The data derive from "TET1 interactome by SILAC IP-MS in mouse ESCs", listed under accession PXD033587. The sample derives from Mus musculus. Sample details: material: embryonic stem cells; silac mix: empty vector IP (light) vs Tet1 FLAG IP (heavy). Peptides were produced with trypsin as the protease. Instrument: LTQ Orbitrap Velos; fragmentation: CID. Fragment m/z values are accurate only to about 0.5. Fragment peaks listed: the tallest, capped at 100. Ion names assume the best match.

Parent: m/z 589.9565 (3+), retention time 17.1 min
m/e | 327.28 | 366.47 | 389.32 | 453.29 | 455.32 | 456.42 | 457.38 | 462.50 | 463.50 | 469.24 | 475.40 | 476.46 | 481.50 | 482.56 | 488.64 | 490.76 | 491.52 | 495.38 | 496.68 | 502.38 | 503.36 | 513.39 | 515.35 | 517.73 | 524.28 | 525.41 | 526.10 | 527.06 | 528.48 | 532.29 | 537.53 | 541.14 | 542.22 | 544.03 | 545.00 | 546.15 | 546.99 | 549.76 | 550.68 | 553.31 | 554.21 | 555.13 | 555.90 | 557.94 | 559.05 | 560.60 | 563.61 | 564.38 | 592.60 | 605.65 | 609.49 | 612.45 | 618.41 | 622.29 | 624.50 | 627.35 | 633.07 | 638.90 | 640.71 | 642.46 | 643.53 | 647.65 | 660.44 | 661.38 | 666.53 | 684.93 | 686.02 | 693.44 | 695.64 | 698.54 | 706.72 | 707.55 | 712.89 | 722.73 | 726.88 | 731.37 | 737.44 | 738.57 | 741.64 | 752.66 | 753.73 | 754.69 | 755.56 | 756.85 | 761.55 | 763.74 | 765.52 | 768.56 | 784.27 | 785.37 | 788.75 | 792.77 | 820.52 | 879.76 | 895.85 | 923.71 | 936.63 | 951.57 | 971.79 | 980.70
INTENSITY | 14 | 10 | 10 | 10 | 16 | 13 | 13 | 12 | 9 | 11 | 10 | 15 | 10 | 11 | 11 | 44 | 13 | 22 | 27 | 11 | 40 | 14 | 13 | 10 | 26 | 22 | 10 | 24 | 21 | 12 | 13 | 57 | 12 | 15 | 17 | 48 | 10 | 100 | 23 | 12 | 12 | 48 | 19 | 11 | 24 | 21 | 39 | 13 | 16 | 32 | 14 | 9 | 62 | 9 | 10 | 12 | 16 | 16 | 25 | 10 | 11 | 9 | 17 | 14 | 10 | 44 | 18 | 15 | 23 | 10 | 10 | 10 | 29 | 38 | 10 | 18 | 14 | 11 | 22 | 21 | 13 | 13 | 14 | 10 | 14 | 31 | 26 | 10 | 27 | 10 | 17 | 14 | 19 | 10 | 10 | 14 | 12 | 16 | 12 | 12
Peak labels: 455.32 = y4, 490.76 = y9^2, 541.14 = b6-H2O, 542.22 = b6-H2O+i, 555.13 = y10^2, 605.65 = y11^2, 660.44 = b7, 712.89 = y14^2, 763.74 = y15^2, 820.52 = y16^2
Possible sequences:
1. QNTGSATQGPAYHGVNR[Label:13C(6)15N(4)] (confidence 99%)
Modifications: a heavy SILAC label on R17; Molecular formula: C66[13C]6H112N22[15N]4O26; Precursor error: +8.6 ppm; Intensity explained: 16%; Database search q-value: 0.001; Organism: Mus musculus; Neutral mass: 1766.848 Da; Residues whose order the peaks leave open: G4-A6, G9-H13, G14-R17